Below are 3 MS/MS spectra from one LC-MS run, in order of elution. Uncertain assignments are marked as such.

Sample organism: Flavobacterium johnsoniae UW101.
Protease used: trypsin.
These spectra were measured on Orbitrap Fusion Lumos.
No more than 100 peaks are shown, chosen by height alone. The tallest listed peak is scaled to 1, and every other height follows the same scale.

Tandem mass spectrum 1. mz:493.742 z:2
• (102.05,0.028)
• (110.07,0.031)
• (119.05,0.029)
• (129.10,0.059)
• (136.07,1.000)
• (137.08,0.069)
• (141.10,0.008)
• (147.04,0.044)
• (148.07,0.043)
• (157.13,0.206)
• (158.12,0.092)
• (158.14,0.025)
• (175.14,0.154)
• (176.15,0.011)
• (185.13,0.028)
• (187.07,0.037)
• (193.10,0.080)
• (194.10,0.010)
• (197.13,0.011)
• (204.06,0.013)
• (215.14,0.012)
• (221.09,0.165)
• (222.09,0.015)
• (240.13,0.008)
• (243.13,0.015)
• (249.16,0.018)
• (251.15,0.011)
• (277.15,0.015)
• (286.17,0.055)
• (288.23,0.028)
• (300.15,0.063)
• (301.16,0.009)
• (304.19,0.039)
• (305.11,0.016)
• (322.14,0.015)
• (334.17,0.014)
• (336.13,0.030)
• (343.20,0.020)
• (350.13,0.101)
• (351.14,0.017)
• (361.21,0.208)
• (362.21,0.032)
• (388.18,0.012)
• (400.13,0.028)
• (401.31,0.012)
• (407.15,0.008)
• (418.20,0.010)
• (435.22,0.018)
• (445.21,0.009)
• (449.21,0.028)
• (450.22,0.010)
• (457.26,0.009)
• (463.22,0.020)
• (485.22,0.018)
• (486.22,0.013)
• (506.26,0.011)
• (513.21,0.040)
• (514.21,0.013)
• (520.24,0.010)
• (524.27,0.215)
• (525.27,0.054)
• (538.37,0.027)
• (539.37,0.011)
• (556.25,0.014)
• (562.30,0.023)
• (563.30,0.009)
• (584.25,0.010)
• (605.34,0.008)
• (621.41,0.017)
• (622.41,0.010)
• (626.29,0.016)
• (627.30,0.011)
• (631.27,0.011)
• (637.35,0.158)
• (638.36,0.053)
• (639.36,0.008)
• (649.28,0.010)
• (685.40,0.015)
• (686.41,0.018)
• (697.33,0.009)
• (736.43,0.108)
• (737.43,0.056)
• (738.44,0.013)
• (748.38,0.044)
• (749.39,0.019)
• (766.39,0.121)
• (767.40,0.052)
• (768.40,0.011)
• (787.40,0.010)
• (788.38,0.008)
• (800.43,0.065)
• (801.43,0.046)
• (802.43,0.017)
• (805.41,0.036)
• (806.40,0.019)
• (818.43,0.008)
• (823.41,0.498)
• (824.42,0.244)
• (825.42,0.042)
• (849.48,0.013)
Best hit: no reliable match

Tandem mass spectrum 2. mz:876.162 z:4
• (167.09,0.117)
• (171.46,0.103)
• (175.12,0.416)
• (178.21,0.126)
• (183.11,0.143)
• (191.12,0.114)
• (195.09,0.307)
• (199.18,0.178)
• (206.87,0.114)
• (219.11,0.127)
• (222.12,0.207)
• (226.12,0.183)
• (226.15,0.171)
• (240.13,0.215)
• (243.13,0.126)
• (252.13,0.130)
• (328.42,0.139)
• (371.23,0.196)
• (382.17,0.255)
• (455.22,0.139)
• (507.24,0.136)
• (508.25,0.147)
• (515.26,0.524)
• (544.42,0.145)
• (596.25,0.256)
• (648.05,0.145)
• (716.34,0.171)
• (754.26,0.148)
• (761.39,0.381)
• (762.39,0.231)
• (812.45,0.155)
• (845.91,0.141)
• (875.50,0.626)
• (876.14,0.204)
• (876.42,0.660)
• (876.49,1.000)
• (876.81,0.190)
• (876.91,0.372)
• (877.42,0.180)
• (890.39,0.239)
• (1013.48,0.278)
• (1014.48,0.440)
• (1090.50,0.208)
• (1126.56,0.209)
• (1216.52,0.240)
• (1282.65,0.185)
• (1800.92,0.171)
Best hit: none found

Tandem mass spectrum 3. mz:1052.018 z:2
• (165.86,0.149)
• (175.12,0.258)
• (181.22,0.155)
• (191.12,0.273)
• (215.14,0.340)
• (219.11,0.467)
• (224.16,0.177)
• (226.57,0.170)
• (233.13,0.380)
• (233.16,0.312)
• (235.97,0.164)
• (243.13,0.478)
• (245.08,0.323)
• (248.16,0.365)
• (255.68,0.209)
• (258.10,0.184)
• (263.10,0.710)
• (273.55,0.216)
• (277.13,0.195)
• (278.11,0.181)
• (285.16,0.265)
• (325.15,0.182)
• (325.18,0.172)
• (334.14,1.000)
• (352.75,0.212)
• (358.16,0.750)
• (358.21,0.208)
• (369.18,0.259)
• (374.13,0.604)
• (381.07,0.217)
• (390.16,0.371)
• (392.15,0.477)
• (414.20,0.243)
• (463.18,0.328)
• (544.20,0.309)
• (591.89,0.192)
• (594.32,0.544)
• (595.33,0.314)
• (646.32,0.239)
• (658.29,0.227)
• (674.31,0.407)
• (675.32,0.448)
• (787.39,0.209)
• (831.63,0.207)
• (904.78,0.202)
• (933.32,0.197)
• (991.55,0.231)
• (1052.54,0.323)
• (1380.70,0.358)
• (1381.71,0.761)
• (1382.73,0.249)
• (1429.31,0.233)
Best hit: IEDFAFPYEGNLIAFQTK - fairly high
Elemental formula: C100H143N21O29
Protein: Abasic site processing protein (Fjoh_3570, A5FDY7)
Stretches of unproven order: I1-E2, F4-F6, P7-E9, G10-I13, A14-Q16, T17-K18
Assigned peaks: 334.14 = int. DFA | 358.16 = b3 | 374.13 = int. EDF-18 | 594.32 = y5 | 243.13 = b2 | 392.15 = int. EDF | 674.31 = int. PYEGNL | 390.16 = int. PYE | 248.16 = y2 | 1380.70 = y12 | 215.14 = a2 | 463.18 = int. EDFA | 595.33 = y5 13C | 285.16 = int. GNL | 414.20 = int. EGNL | 991.55 = y9 | 358.21 = y3-18